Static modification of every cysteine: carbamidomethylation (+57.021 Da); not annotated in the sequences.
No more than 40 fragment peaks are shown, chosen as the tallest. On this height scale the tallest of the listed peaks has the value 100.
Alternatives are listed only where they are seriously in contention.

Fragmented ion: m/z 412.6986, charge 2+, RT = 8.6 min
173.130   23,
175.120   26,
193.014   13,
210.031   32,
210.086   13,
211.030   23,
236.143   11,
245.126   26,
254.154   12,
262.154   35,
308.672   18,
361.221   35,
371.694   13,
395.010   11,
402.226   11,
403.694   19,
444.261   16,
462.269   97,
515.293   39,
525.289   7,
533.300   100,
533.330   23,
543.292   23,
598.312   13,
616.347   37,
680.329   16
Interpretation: GSM[Oxidation]ATVSR, probability 99%
Elemental formula: C31H57N11O13S
Calculated mass: 823.3858 Da
Intensity explained: 65%
Cleavages seen: 6 of 7
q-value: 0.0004
Residues the ladder does not order: G1-S2
Fragment ions: {"y1": 175.120, "y2": 262.154, "y3": 361.221, "y4": 462.269, "y5": 533.300, "y6": 680.329, "y2-NH3": 245.126, "y4-H2O": 444.261, "y5-H2O": 515.293, "y6-CH4SO": 616.347, "prec-H2O(2+)": 403.694}

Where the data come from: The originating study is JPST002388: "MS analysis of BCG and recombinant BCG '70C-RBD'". The sample: organism: Mycobacterium bovis BCG; medium: Sauton medium; extract: SDS-PAGE gel band, in-gel trypsin digest. Digestion: trypsin. Data acquired on TripleTOF 5600.